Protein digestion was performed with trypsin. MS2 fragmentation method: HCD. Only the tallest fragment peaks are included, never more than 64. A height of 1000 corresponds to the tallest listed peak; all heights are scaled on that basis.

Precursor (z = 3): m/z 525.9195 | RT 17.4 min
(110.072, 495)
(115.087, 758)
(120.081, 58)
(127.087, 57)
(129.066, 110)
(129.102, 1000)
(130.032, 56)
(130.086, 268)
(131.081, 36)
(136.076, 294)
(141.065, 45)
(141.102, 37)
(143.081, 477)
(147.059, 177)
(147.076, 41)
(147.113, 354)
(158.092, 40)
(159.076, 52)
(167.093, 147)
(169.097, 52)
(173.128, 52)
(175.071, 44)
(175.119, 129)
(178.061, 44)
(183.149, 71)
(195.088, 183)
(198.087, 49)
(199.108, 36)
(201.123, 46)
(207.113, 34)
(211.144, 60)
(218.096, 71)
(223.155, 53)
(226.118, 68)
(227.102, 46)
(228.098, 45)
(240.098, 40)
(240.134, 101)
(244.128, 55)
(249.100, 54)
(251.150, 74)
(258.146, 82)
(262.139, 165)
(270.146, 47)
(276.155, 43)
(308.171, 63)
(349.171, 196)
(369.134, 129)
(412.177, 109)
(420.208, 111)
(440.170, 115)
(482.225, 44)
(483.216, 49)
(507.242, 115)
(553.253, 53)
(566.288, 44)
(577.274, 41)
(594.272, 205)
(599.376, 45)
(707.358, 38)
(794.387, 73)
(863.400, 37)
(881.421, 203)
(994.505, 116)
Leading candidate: AAAC(+71.04)GHLSSLSSASDK (fair)
Measured neutral mass: 1574.737 Da
Peak assignments:
(110.072, 495) Imm-H
(115.087, 758) a_2
(120.081, 58) none
(127.087, 57) none
(129.066, 110) none
(129.102, 1000) y_1-H2O
(130.032, 56) none
(130.086, 268) y_1-NH3
(131.081, 36) SA-CO internal
(136.076, 294) none
(141.065, 45) SA-H2O internal
(141.102, 37) none
(143.081, 477) b_2
(147.059, 177) none
(147.076, 41) SS-CO internal
(147.113, 354) y_1
(158.092, 40) none
(159.076, 52) SA internal
(167.093, 147) GH-CO internal
(169.097, 52) none
(173.128, 52) LS-CO internal
(175.071, 44) SS internal
(175.119, 129) none
(178.061, 44) none
(183.149, 71) none
(195.088, 183) GH internal
(198.087, 49) none
(199.108, 36) none
(201.123, 46) LS internal
(207.113, 34) none
(211.144, 60) none
(218.096, 71) none
(223.155, 53) HL-CO internal
(226.118, 68) none
(227.102, 46) none
(228.098, 45) none
(240.098, 40) none
(240.134, 101) none
(244.128, 55) y_2-H2O
(249.100, 54) none
(251.150, 74) HL internal
(258.146, 82) none
(262.139, 165) y_2
(270.146, 47) none
(276.155, 43) none
(308.171, 63) GHL internal
(349.171, 196) y_3
(369.134, 129) C(+71.04)GH internal
(412.177, 109) none
(420.208, 111) y_4
(440.170, 115) AC(+71.04)GH internal
(482.225, 44) none
(483.216, 49) none
(507.242, 115) y_5
(553.253, 53) none
(566.288, 44) y_11++
(577.274, 41) none
(594.272, 205) y_6
(599.376, 45) none
(707.358, 38) y_7
(794.387, 73) y_8
(863.400, 37) none
(881.421, 203) y_9
(994.505, 116) y_10